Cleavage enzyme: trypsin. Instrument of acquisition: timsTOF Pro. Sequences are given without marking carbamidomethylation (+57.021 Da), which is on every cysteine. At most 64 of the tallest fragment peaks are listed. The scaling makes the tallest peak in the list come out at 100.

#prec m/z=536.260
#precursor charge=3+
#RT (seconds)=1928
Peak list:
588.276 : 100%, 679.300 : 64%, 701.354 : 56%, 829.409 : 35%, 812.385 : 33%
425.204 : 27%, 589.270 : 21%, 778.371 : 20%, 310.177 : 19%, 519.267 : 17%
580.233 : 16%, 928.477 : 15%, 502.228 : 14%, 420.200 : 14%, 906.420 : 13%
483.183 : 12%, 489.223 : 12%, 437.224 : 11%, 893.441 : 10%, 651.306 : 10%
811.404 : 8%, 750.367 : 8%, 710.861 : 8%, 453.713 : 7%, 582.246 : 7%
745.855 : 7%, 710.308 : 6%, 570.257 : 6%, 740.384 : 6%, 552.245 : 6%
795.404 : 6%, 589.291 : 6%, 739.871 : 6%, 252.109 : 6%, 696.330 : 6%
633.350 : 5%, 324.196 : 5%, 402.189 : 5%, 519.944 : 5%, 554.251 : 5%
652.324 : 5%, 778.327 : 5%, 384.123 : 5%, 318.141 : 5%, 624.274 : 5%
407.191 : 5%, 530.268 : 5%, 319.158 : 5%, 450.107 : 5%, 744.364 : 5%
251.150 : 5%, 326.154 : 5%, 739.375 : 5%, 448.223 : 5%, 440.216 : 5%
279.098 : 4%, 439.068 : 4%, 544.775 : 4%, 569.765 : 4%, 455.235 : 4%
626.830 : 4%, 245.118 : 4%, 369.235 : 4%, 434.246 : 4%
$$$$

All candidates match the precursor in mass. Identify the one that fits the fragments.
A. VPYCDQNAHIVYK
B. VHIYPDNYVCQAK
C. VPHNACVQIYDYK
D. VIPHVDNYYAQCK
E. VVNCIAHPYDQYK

Best fit: C
How many b and y ions match? 1 for A, 1 for B, 12 for C, 0 for D and 2 for E.

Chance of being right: 0.99
Assigned peaks:
m/z 310.177: y2
m/z 425.204: y3
m/z 588.276: y4
m/z 701.354: y5
m/z 829.409: y6
m/z 928.477: y7
m/z 448.223: b4
m/z 519.267: b5
m/z 679.300: b6
m/z 778.371: b7
m/z 906.420: b8
m/z 453.713: b8^2+
m/z 407.191: y3-H2O
m/z 570.257: y4-H2O
m/z 811.404: y6-H2O
m/z 812.385: y6-NH3
m/z 745.855: y12-NH3^2+
m/z 651.306: a6
m/z 750.367: a7
m/z 252.109: internal-HN
m/z 279.098: internal-YD
m/z 420.200: internal-PHNA
m/z 580.233: internal-PHNAC